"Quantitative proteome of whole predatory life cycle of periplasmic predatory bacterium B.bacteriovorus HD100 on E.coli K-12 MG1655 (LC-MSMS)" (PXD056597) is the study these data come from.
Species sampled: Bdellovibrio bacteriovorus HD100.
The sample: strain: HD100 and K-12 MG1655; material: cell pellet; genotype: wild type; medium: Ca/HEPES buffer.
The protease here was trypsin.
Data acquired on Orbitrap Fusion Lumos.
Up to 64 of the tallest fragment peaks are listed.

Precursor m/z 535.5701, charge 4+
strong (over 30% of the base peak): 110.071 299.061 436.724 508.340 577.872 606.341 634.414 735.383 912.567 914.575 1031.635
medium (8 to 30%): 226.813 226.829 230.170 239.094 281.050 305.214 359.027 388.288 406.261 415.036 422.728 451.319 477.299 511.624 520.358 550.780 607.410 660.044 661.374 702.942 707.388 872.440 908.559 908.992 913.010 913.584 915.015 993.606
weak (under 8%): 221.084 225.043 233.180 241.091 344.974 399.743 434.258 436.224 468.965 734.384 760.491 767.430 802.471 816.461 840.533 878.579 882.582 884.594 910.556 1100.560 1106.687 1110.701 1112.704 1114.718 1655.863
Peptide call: [+304.2071]-TAEEHLDK[+304.2071]VGK[+304.2071] [99%]
Modifications: a TMTpro tag on the N-terminus, a TMTpro tag on K8 and a TMTpro tag on K11; Cleavages seen: 10 of 10; Protein: Biopterin-dependent aromatic amino acid hydroxylase family profile domain-containing protein (Bd3537, Q6MHK4); Residues: 183-193; Species: Bdellovibrio bacteriovorus; Precursor neutral mass: 2138.251 Da; Order not shown by the fragments: none
Labelled peaks:
H immonium 110.071
intact tag 305.214
b1 406.261
y10++++ 434.258
b5++ 436.724
y1 451.319
y7+++ 468.965
b2 477.299
y2 508.340
b8+++ 511.624
y4++ 520.358
b7++ 550.780
y5++ 577.872
b3 606.341
y3 607.410
y6++ 634.414
y7++ 702.942
a4 707.388
b4 735.383
internal LDK[+304.2071]V 760.491
b9++ 816.461
b5 872.440
b7 1100.560